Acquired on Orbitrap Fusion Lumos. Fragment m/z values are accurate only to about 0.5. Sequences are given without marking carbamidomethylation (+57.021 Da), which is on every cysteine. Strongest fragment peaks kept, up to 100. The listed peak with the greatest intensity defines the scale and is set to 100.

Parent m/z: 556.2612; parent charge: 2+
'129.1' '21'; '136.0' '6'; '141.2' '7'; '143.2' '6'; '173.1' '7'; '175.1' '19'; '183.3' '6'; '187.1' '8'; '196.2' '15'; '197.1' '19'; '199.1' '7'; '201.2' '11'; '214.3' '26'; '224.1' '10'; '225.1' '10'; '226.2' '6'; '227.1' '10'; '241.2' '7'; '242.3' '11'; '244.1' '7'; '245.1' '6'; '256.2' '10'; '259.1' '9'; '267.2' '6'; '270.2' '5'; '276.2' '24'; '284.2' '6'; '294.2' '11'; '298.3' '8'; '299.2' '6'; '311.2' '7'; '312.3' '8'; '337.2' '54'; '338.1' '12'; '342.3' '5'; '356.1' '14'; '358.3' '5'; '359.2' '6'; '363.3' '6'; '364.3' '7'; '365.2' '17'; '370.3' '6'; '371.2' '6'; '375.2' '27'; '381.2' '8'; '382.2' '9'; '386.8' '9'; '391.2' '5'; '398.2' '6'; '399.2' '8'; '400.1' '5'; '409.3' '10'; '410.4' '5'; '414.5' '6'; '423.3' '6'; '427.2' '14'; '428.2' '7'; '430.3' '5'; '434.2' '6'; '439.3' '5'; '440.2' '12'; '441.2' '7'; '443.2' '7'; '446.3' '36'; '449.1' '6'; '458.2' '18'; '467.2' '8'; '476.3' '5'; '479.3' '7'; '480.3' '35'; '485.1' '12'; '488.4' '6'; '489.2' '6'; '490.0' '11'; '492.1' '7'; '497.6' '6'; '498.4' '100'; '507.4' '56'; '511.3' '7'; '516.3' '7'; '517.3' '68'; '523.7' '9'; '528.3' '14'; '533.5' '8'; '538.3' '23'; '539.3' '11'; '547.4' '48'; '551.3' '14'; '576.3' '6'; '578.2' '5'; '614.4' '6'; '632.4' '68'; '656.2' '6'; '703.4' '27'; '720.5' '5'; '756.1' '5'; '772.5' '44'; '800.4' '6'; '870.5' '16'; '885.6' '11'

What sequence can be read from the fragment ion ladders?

Taking the precursor at m/z 556.2612 with its charge of 2+, we get a neutral mass of 1110.508 Da.

y ladder as read from the C-terminus, with water plus a proton (19.018) as the base:
y1 175.1: +156.1 = R
y2 276.2: +101.1 = T
y3 375.2: +99.0 = V
y4 446.3: +71.1 = A
y5 517.3: +71.0 = A
y6 632.4: +115.1 = D
y7 703.4: +71.0 = A
y? 870.5: +167.1 = a gap that this step does not resolve
MH+ minus the last y ion: 241.0 = a gap that could be K/Q + L/I

From the N-terminus, the b series, with one proton (1.007) as its origin:
b2 242.3: +241.3 = a gap that could be K/Q + L/I
b? 409.3: +167.0 = a gap that this step does not resolve
b? 480.3: +71.0 = A

Reading, N- to C-terminus: (241.3 Da)(167.0 Da)ADAAVTR (unresolved stretches are given as masses).

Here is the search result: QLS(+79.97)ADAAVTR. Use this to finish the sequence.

241.3 Da is QL, whose residues add up to 241.143.
167.0 Da is S(+79.97), whose residues add up to 166.998.
The peptide's calculated mass is 1110.507 Da.

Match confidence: 99%
Fragment matches:
  175.1 y1
  214.3 a2
  224.1 b2-18
  225.1 b2-17
  242.3 b2
  259.1 y5(2+) or y2-17
  276.2 y2
  311.2 b3-98
  358.3 y3-17
  375.2 y3
  381.2 a3
  382.2 b4-98
  391.2 b3-18
  409.3 b3
  446.3 y4
  480.3 b4
  507.4 precursor-98(2+)
  517.3 y5
  547.4 precursor-18(2+)
  578.2 b5-17
  614.4 y6-18
  632.4 y6
  703.4 y7
  772.5 y8-98
  870.5 y8
  885.6 y9-98